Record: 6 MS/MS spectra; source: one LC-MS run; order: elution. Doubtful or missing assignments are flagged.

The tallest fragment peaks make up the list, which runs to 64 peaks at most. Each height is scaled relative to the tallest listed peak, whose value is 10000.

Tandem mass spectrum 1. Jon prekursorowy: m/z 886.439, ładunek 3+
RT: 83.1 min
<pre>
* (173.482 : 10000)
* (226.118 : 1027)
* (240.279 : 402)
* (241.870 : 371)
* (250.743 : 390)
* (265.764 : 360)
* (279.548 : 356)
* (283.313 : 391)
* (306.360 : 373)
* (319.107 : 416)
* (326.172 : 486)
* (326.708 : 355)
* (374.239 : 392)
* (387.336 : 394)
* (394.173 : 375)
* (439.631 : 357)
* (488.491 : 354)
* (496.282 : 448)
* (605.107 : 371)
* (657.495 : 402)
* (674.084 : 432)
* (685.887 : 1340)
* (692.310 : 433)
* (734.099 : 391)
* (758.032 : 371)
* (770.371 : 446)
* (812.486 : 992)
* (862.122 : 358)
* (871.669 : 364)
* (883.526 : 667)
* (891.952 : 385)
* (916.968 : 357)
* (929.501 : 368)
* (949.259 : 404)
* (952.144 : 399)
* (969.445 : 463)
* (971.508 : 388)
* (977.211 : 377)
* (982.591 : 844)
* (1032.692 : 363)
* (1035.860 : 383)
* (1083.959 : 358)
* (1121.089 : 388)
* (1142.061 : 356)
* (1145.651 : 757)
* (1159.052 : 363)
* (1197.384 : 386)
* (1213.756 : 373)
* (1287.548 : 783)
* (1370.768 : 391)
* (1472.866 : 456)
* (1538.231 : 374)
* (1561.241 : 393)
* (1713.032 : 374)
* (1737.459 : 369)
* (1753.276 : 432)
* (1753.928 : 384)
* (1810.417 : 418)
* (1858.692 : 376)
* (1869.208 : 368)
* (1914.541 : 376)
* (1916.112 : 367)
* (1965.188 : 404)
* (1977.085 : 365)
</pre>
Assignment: HAVN(deam)GM(ox)QTIC(cam)GTPQYVAPEVIVGAK (high, 85%) / HAVNGM(ox)Q(deam)TIC(cam)GTPQYVAPEVIVGAK (very low, 5%)
Matched peaks (first sequence):
mz,ion
374.239,y4
685.887,y13²⁺
812.486,y8
883.526,y9
969.445,b9
982.591,y10
1145.651,y11
1287.548,b12
1370.768,y13

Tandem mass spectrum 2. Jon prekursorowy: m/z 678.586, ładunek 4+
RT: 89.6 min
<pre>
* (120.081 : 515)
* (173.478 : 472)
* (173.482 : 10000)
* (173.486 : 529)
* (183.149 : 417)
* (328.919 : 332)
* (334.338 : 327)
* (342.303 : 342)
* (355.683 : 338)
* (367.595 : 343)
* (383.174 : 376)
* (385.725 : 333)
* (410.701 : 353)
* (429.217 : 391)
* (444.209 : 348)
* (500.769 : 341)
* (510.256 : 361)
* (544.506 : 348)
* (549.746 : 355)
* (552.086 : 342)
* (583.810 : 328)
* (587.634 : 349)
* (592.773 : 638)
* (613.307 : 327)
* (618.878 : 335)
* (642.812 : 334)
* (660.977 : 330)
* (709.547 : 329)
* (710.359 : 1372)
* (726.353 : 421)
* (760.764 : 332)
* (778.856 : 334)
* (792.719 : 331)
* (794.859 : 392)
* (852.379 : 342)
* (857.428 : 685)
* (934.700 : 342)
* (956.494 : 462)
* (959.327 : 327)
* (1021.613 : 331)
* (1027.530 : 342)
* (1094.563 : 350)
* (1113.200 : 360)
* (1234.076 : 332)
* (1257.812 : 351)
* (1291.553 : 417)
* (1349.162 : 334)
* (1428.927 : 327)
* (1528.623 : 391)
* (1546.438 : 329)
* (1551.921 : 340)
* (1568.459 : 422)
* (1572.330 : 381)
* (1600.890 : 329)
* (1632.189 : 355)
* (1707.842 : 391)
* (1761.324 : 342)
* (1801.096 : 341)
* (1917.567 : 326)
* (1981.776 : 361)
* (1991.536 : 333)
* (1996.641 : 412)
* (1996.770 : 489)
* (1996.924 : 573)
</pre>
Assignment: VGQQNGHASGFVTPAMTAVFPEAHTR at M+1 (high, 90%)
Matched peaks:
mz,ion
120.081,imm(F)
355.683,y6²⁺
429.217,y7²⁺
510.256,y14³⁺
613.307,y5
710.359,y6
726.353,b15²⁺
857.428,y7
956.494,y8
1027.530,y9

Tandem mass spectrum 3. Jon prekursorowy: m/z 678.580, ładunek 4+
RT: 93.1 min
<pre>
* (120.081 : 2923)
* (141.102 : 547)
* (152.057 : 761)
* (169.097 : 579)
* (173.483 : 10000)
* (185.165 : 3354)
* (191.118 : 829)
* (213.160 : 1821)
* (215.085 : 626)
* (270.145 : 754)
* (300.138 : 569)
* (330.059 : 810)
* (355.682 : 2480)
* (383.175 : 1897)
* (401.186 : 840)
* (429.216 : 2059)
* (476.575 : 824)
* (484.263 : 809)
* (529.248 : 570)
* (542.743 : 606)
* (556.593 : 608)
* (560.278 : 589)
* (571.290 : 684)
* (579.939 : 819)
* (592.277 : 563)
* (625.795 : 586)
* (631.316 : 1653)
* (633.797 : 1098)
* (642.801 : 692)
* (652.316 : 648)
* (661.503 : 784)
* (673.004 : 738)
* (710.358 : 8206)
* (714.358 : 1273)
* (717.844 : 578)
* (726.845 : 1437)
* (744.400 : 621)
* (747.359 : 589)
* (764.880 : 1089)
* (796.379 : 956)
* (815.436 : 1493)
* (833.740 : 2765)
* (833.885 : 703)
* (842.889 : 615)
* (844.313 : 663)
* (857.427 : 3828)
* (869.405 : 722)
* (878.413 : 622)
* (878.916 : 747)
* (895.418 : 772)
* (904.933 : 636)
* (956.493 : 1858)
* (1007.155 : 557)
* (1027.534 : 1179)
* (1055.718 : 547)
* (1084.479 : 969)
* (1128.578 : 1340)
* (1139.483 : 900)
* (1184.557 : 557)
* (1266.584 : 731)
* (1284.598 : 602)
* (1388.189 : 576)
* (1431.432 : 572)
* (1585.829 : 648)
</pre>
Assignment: VGQQN(deam)GHASGFVTPAMTAVFPEAHTR (moderate, 80%)
Matched peaks:
mz,ion
120.081,imm(F)
141.102,int(PA-CO)
169.097,int(PA)
270.145,int(TPA)
300.138,int(PAM)
355.682,y6²⁺
401.186,int(TPAM)
429.216,y7²⁺
476.575,y13³⁺
484.263,y4
542.743,b11²⁺
571.290,int(PAMTAV)
592.277,b12²⁺
633.797,b13-H2O²⁺
642.801,b13²⁺
710.358,y6
714.358,y13²⁺
717.844,b15-H2O²⁺
726.845,b15²⁺
764.880,y14²⁺
833.885,b17-H2O²⁺
842.889,b17²⁺
857.427,y7
869.405,b18-H2O²⁺
878.413,b18²⁺
878.916,b18²⁺ iso1
956.493,y8
1027.534,y9
1084.479,b11
1128.578,y10
1266.584,b13-H2O
1284.598,b13

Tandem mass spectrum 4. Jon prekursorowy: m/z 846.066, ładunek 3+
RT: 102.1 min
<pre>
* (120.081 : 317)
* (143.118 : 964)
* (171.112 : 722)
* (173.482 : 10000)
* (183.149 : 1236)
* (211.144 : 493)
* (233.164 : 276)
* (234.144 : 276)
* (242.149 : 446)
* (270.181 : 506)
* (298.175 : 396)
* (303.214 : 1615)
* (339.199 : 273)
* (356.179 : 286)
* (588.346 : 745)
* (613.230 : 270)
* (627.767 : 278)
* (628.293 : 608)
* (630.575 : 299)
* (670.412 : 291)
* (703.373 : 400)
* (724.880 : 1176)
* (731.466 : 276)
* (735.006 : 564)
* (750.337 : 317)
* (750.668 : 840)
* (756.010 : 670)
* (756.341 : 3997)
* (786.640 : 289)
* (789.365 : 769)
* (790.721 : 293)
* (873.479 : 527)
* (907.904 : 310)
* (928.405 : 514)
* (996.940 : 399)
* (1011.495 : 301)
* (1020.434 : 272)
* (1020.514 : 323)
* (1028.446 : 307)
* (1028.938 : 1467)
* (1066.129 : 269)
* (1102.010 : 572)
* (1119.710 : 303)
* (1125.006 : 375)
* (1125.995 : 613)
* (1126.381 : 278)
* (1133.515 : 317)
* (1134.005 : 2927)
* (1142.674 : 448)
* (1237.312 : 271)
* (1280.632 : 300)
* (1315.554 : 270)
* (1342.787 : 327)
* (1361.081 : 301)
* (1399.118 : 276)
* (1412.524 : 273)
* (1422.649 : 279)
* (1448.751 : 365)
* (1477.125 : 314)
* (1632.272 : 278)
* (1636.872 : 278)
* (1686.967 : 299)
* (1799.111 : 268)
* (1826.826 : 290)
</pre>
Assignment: GLVPLSNTN(deam)GESWC(cam)M(ox)GLDGLDKR (moderate, 80%)
Matched peaks:
mz,ion
143.118,a2
171.112,b2
270.181,b3
298.175,int(PLS)
303.214,y2
588.346,y5
628.293,int(PLSNTN(deam))
703.373,y6
756.341,y20³⁺
789.365,y21³⁺
873.479,y8
928.405,y16²⁺
996.940,y18-CH4SO²⁺
1020.434,y18-NH3²⁺
1020.514,y9
1028.938,y18²⁺
1102.010,y20-CH4SO²⁺
1125.006,y20-H2O²⁺
1134.005,y20²⁺

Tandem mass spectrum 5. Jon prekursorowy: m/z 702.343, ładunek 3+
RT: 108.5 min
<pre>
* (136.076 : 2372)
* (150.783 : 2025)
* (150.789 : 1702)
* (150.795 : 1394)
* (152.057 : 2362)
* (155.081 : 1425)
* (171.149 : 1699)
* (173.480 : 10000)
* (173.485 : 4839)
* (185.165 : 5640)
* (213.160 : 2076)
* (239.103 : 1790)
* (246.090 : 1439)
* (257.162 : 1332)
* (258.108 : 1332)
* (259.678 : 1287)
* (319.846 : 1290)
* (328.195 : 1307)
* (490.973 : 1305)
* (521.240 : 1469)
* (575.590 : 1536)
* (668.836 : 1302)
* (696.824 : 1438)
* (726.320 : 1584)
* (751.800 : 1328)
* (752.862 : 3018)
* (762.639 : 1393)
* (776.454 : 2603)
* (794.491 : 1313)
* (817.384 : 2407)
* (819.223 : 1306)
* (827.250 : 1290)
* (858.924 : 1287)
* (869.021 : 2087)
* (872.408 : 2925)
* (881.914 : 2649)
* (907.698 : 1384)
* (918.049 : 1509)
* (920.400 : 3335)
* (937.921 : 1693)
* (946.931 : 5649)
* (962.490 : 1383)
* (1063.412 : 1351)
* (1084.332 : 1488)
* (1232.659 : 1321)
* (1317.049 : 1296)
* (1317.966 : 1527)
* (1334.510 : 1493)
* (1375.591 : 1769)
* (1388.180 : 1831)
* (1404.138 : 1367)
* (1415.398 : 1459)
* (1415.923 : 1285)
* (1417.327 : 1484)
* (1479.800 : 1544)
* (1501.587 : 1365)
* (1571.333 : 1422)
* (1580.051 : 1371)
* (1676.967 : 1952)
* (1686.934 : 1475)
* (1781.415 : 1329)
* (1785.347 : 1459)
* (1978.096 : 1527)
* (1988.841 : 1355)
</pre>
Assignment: VLMQELETQLGHGW(diox)FER (very low, 35%)
Matched peaks:
mz,ion
185.165,a2
213.160,b2
726.320,y5
752.862,y12²⁺
817.384,y13²⁺
872.408,y14-H2O²⁺
920.400,y7
937.921,y15-H2O²⁺
946.931,y15²⁺

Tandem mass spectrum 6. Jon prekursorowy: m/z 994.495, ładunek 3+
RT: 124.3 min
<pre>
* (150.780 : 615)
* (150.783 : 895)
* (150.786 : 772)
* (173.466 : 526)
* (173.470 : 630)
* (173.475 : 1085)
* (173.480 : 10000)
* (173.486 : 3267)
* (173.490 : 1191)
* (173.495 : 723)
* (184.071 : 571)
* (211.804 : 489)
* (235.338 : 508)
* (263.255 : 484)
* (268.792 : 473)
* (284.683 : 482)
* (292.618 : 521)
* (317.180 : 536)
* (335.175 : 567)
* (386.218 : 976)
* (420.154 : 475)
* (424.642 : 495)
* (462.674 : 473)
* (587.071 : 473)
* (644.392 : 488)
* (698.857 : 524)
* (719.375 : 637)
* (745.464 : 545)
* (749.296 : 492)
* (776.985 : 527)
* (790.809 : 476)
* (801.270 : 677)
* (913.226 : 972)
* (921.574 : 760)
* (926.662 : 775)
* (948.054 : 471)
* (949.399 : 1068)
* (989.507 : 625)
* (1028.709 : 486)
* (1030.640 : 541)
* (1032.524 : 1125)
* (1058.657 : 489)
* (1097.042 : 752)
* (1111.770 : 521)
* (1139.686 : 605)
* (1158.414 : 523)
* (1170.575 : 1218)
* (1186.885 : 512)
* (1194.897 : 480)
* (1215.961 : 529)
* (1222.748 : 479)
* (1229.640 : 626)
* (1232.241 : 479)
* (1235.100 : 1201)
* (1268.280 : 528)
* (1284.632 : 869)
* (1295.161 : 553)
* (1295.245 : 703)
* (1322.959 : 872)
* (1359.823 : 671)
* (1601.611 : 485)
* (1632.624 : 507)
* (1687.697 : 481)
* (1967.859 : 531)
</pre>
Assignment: GWGIVEFESPEEALHAIQTLN(deam)GAELGGR (moderate, 80%) / GWGIVEFESPEEALHAIQ(deam)TLNGAELGGR (very low, 5%)
Same sequence; the site is what is uncertain.
Matched peaks (first sequence):
mz,ion
719.375,y14²⁺
1032.524,y20²⁺
1097.042,y21²⁺
1170.575,y22²⁺
1229.640,y12
1235.100,y23²⁺
1284.632,y24²⁺

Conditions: The sample under study is from Chlamydomonas reinhardtii. Soluble mating secretome separated by SDS-PAGE, gel slices in-gel digested with trypsin; nanoUPLC C18 reversed-phase, 3-35% acetonitrile gradient, Orbitrap Fusion DDA; Mascot search. Proteolytic enzyme: trypsin. The mass spectrometer used was Orbitrap Fusion, with HCD as the fragmentation method.